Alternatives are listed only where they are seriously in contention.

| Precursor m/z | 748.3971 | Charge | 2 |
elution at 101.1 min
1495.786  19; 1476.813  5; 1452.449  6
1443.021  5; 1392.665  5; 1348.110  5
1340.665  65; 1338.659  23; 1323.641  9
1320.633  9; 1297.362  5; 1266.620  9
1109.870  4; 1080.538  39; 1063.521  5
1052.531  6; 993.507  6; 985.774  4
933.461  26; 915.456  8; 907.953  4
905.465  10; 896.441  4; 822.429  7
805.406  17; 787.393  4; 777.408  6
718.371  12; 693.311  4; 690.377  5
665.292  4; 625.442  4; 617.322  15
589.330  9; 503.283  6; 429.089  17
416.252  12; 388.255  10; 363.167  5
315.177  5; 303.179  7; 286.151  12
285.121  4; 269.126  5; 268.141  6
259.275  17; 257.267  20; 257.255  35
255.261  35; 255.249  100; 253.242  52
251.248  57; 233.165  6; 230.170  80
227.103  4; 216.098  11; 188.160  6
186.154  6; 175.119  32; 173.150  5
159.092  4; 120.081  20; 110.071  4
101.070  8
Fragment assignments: 175.119 y1 +R, 303.179 y2 +Q, 993.507 y8, 416.252 b1 +(tmt)-W, 503.283 b2 +S, 617.322 b3 +N, 718.371 b4 +T, 805.406 b5 +S, 933.461 b6 +Q, 1080.538 b7 +F, 286.151 y2-NH3, 787.393 b5-H2O, 915.456 b6-H2O, 1063.521 b7-NH3, 388.255 a1, 589.330 a3, 690.377 a4, 777.408 a5, 905.465 a6, 1052.531 a7, 1495.786 parent, 363.167 int(SQF), 101.070 immonium Q, 120.081 immonium F, 159.092 immonium W, 230.170 cleaved tag
Ranked matches:
  (tmt)-WSNTSQFIQR (99%)
Precursor mass error: +1.0 ppm | Share of listed intensity explained: 40% | Bonds covered: 9 of 9

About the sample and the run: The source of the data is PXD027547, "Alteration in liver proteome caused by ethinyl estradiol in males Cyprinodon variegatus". Sample from Cyprinodon variegatus. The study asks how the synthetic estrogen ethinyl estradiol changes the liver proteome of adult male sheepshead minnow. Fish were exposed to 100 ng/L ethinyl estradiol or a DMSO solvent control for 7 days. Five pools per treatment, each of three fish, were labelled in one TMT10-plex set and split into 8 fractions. The proteins underwent trypsin digestion. The instrument used was LTQ Orbitrap Elite.